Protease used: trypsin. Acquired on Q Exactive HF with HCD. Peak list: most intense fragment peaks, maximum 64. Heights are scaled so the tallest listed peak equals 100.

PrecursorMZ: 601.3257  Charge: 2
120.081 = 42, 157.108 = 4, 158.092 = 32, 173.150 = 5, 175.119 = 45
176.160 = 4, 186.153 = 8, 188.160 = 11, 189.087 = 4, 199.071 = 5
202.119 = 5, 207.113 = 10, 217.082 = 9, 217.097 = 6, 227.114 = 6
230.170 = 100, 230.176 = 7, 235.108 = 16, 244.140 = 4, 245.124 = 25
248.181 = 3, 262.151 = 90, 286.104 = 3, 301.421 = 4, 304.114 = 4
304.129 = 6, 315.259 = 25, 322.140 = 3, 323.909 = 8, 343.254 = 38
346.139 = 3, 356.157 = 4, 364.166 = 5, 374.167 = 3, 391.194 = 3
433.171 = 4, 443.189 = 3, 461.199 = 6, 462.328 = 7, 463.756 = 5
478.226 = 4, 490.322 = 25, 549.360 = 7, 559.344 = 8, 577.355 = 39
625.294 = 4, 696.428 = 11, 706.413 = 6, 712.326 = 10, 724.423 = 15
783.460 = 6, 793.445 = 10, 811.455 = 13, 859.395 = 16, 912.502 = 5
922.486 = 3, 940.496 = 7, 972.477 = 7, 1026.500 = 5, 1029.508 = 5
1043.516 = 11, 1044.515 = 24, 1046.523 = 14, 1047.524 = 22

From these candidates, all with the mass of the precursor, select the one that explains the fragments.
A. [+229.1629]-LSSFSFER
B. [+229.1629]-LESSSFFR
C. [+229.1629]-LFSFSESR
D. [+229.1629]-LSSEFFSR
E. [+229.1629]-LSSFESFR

Best fit: C
Count the b and y ions that match: 3 for A, 3 for B, 13 for C, 6 for D and 4 for E.

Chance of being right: 0.99
Fragment annotation: 230.170 is tag ion | 262.151 is y2 | 175.119 is y1 | 120.081 is imm F | 577.355 is b3 | 343.254 is b1 | 158.092 is y1-NH3 | 245.124 is y2-NH3 | 490.322 is b2 | 315.259 is a1 | 859.395 is y7 | 235.108 is internal FS | 724.423 is b4 | 811.455 is b5 | 696.428 is a4 | 712.326 is y6 | 793.445 is b5-H2O | 207.113 is internal FS-CO | 217.082 is internal SE | 559.344 is b3-H2O | 462.328 is a2 | 549.360 is a3 | 940.496 is b6 | 783.460 is a5 | 706.413 is b4-H2O | 461.199 is y4-NH3 | 304.129 is internal SFS-H2O | 217.097 is internal FS-H2O | 912.502 is a6 | 199.071 is internal SE-H2O | 478.226 is y4 | 244.140 is y2-H2O | 625.294 is y5 | 304.114 is internal SES | 157.108 is y1-H2O | 189.087 is internal SE-CO | 922.486 is b6-H2O | 391.194 is y3 | 322.140 is internal SFS | 286.104 is internal SES-H2O | 374.167 is y3-NH3